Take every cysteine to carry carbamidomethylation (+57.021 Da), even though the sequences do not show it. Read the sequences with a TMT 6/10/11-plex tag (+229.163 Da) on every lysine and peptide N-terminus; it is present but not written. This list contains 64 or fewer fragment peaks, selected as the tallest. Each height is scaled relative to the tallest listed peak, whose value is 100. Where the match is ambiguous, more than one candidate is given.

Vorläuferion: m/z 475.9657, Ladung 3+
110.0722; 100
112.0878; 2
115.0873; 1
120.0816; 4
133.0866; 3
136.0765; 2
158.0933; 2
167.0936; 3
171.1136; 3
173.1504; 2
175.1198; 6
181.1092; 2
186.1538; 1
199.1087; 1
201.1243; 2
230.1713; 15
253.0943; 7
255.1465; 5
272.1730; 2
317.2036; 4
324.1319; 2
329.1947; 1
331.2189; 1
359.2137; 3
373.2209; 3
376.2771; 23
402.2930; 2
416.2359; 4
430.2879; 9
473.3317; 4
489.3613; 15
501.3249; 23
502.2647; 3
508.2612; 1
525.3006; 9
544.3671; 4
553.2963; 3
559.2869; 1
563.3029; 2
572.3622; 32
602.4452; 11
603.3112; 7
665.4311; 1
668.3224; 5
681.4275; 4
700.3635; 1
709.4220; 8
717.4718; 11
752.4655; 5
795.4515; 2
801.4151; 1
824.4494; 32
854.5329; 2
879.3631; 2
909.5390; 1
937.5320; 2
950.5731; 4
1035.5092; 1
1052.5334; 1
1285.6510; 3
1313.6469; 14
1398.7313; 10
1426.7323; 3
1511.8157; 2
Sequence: SLAAHDLIK (99%)
Calculated mass: 1424.8757 Da; Precursor error: -0.3 ppm; Backbone bonds with an ion: 8 of 8; From protein: Predicted RNA-binding protein containing KH domain (H16_A2449, Q0K8Y3); Neutral mass: 1424.875 Da; Stretches of unproven order: none
Annotation: 376.28 y1; 489.36 y2; 602.45 y3; 717.47 y4; 854.53 y5; 317.20 b1; 430.29 b2; 501.32 b3; 572.36 b4; 709.42 b5; 824.45 b6; 937.53 b7; 402.29 a2; 473.33 a3; 544.37 a4; 681.43 a5; 909.54 a7; 253.09 int HD; 324.13 int AHD; 110.07 imm H; 230.17 cleaved tag

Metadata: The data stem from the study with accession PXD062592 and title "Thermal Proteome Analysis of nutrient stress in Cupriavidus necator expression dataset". Origin (species): Cupriavidus necator H16. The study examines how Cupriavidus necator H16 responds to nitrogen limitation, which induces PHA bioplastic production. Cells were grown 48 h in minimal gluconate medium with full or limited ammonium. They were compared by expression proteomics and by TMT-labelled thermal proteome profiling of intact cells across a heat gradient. The sample was digested using trypsin. The experiment used Q Exactive as its mass spectrometer. These are deconvoluted peaks, so an ion of higher charge, the precursor included, can appear at its 1+ m/z.